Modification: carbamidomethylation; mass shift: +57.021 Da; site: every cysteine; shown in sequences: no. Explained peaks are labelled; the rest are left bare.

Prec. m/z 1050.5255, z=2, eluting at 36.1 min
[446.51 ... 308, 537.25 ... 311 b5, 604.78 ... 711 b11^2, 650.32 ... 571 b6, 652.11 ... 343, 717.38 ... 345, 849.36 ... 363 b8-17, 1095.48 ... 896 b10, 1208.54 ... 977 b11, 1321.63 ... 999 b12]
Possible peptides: {"NVGHEISENDLLQLFQPF": "80%", "other": "20%"}
Observed mass: 2099.036 Da

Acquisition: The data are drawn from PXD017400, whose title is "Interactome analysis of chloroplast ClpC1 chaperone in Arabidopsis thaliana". The biological material was derived from Arabidopsis thaliana. Experimental condition: material: rosette leaf, StrepTactin affinity eluate. Proteins were proteolysed with trypsin. The measurements were made on Q Exactive.